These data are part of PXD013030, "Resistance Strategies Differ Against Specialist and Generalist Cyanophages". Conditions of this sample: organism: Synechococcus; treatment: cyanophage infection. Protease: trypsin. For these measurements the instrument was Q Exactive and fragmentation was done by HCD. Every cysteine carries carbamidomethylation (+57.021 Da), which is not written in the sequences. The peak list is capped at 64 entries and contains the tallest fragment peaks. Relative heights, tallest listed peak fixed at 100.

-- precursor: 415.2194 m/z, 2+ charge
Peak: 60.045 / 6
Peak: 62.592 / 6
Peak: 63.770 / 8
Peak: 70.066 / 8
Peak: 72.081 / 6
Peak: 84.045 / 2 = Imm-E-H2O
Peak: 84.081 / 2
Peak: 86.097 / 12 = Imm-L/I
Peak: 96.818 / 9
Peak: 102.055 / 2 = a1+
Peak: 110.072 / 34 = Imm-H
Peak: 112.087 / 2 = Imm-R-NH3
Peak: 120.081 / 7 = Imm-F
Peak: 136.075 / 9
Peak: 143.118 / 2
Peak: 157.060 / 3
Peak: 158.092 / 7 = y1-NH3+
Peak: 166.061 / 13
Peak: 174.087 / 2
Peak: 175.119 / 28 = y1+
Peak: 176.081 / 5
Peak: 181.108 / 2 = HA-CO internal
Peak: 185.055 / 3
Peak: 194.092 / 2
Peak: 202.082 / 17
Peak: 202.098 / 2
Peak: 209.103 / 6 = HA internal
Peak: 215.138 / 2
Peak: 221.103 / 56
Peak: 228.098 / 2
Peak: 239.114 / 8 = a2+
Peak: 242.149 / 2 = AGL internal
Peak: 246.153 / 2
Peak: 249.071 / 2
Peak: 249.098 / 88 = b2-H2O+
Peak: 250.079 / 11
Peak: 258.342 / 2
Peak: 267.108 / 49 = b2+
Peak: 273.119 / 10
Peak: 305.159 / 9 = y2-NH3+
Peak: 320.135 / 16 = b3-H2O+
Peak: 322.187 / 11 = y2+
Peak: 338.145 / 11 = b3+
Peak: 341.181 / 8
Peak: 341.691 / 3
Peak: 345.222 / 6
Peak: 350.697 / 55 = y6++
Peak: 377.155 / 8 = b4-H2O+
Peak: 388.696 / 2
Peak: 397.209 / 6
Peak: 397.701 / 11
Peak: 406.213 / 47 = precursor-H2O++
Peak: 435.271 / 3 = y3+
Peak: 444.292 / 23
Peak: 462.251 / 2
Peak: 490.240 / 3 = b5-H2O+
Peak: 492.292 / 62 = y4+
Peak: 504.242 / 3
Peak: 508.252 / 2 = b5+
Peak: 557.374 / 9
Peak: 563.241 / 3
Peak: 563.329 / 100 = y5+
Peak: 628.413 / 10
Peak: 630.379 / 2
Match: EHAGLFR
Confidence in the match: firm, 99%
Mods: none
Theoretical neutral mass: 828.4242 Da
Mass error: +0.0 ppm
Share of listed intensity explained: 68%
Order taken from the database: none